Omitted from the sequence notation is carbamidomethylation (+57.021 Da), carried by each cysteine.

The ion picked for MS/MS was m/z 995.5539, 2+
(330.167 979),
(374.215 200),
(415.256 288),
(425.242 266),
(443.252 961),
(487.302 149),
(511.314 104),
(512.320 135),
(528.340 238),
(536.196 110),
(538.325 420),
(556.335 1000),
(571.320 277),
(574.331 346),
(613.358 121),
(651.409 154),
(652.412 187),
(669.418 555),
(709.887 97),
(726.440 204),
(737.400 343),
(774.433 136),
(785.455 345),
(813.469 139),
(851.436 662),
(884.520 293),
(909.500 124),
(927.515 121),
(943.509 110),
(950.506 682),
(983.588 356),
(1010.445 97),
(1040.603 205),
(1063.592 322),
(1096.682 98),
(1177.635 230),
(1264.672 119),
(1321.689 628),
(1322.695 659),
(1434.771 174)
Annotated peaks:
- y4, 374.22
- y5, 487.30
- y6, 574.33
- y7, 737.40
- y8, 851.44
- y9, 950.51
- y10, 1063.59
- y11, 1177.64
- y12, 1264.67
- y13, 1321.69
- y14, 1434.77
- y15 2+, 774.43
- b3, 330.17
- b4, 443.25
- b5, 556.34
- b6, 669.42
- b7, 726.44
- b8, 813.47
- b9, 927.52
- b10, 1040.60
- b4-H2O, 425.24
- b5-H2O, 538.33
- b6-H2O, 651.41
- b9-H2O, 909.50
- a4, 415.26
- a5, 528.34
- y13 iso1, 1322.70
Plausible peptides:
1) TLDILLGSNIVNYSLGAAR (99%)
Elemental formula: C88H148N24O28; Calculated mass: 1989.0895 Da; Matched intensity: 82%; Bonds covered: 13 of 18; Protein: Fe2OG dioxygenase domain-containing protein (XAT740_LOCUS3110, A0A813T2G7); Position in protein: 131-149; Neutral mass: 1989.093 Da; Order taken from the database: T1-D3, G16-R19

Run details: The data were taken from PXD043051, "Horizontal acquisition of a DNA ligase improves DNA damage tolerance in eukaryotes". The sample was obtained from Adineta vaga. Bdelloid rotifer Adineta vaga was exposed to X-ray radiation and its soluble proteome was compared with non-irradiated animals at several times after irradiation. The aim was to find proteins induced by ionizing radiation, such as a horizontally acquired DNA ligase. Recorded for this sample: material: whole animal soluble protein extract. Proteins were digested with trypsin. These spectra were measured on timsTOF Pro.